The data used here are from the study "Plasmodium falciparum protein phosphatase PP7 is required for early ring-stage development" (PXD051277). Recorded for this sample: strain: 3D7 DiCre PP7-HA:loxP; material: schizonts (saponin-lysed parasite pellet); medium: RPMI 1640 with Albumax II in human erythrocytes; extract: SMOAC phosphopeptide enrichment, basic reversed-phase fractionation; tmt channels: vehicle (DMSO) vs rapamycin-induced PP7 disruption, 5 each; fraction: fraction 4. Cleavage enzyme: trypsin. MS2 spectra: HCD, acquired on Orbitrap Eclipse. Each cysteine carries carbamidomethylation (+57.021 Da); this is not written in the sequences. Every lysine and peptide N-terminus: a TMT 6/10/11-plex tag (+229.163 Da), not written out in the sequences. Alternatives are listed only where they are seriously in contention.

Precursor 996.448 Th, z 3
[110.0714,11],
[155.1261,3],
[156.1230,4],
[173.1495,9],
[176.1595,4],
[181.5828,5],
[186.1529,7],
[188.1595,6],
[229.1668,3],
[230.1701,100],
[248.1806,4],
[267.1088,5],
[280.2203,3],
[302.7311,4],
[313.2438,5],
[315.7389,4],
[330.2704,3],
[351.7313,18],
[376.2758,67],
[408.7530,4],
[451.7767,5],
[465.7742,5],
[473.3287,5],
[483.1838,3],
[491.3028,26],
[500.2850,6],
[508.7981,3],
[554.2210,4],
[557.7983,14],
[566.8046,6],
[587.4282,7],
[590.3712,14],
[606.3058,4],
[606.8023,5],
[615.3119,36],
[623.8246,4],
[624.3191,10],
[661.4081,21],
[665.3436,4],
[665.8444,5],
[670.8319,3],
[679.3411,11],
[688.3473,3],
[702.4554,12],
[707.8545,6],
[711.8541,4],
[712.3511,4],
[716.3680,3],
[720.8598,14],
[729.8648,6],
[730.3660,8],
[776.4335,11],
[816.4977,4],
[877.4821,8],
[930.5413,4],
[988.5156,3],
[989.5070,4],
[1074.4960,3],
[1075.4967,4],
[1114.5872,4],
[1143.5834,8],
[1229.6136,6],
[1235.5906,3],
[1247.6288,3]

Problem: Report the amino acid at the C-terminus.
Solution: Lysine, symbol K.

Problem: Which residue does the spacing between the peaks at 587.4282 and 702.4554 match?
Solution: The match is aspartate (D): gap 115.0272, residue mass 115.0269.

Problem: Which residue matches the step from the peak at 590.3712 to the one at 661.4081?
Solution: Observed 71.0369, residue mass 71.0371, matched to alanine (A).

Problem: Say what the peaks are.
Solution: 376.2758 is y1, 491.3028 is y2, 590.3712 is y3, 661.4081 is y4, 776.4335 is y5, 877.4821 is y6, 587.4282 is b1, 702.4554 is b2, 351.7313 is b2²⁺, 816.4977 is b3, 408.7530 is b3²⁺, 930.5413 is b4, 465.7742 is b4²⁺, 988.5156 is y7-NH3, 500.2850 is b5-H3PO4²⁺, 1114.5872 is b6-H3PO4, 557.7983 is b6-H3PO4²⁺, 1229.6136 is b7-H3PO4, 615.3119 is b7-H3PO4²⁺, 679.3411 is b8-H3PO4²⁺, 729.8648 is b9-H3PO4²⁺, 230.1701 is whole tag, 730.3660 is b9-H3PO4²⁺ 13C

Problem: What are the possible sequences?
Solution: KDNNS[+79.9663]DDQTVCS[+79.9663]QTDAVDK (very likely, 85%); or KDNNSDDQT[+79.9663]VCS[+79.9663]QTDAVDK (long shot, 5%); or KDNNS[+79.9663]DDQT[+79.9663]VCSQTDAVDK (long shot, 5%)
The peaks do not settle the modification site.

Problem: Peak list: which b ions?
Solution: b1, b2, b3 and b4.

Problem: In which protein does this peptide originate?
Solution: DEK-C domain-containing protein (PF3D7_1417700, Q8ILR8), residues 121 to 139.